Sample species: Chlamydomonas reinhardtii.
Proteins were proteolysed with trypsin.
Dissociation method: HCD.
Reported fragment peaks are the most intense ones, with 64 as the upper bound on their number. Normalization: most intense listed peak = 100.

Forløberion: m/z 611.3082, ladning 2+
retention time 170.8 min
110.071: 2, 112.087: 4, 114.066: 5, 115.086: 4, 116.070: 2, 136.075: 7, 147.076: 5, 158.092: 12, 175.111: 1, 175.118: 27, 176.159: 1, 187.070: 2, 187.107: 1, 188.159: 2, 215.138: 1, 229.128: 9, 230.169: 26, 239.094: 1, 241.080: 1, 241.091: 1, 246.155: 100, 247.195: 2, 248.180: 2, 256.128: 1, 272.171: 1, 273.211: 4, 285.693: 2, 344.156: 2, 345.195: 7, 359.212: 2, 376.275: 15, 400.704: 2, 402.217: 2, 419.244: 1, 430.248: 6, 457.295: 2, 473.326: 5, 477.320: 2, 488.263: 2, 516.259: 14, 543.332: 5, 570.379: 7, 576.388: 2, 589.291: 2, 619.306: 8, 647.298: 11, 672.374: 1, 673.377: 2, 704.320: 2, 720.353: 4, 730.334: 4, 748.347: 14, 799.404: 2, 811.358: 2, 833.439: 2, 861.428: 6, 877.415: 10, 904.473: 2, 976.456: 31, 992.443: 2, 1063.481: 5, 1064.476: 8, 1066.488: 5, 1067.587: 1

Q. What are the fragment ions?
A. imm(R-NH3) = 112.09; y_1-NH3 = 158.09; y_1 = 175.12; internal-DA = 187.07; internal-TL = 215.14; y_2-NH3 = 229.13; whole tag = 230.17; y_2 = 246.16; y_3-NH3 = 344.16; b_1 = 345.20; b_2 = 402.22; a_3 = 488.26; b_3 = 516.26; a_4 = 619.31; b_4 = 647.30; a_5 = 720.35; b_5-H2O = 730.33; b_5 = 748.35; a_6 = 833.44; b_6 = 861.43; y_8 = 877.42; b_7 = 976.46

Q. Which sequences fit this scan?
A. [TMT6plex]-DGNMTLDAR
Certainty: 0.99
Not ruled out: none

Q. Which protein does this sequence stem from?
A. Uncharacterized protein (CHLRE_01g032150v5, A0A2K3E6T1), residues 147 to 155.

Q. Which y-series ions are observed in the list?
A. y1, y2 and y8.